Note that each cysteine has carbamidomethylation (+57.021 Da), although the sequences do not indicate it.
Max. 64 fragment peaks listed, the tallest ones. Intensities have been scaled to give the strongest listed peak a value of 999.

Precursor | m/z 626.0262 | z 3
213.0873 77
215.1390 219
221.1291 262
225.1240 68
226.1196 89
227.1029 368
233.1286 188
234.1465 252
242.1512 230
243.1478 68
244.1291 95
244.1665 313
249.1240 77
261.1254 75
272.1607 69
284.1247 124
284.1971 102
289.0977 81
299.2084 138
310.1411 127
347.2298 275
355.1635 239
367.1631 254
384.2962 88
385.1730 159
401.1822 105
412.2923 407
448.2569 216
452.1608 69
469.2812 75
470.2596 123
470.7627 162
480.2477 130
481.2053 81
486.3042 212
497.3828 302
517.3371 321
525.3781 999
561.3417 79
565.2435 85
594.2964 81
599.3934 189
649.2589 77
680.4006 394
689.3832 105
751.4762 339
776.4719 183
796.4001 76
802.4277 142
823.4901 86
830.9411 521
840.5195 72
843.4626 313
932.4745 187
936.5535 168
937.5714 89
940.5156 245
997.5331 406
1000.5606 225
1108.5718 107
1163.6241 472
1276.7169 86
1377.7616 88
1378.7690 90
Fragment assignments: 234.1465 = y2 | 347.2298 = y3 | 517.3371 = y5 | 680.4006 = y6 | 843.4626 = y7 | 940.5156 = y8 | 470.7627 = y8^2 | 997.5331 = y9 | 299.2084 = b3 | 412.2923 = b4 | 525.3781 = b5 | 751.4762 = b7 | 936.5535 = b9 | 1108.5718 = y10-NH3 | 384.2962 = a4 | 497.3828 = a5 | 284.1971 = internal-GLI | 355.1635 = internal-PEQ | 594.2964 = internal-PYYGI
Best candidate: KGLIIPEQGPYYGILSK
How sure: 99%
Mods: none
Molecular formula: C89H142N20O24
Monoisotopic mass: 1875.0506 Da
Share of listed intensity explained: 44%
Backbone bonds with an ion: 11 of 16
From protein: Arylphorin (LOC113516268, Q24995)
Protein positions: 186-202
Measured neutral mass: 1875.057 Da

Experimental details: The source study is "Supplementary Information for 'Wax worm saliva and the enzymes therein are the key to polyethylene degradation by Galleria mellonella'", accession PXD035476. Sample source (organism): Galleria mellonella. Sample details: material: saliva; time: larva; medium: beeswax. Proteins were cut into peptides with trypsin. MS instrument: Q Exactive HF.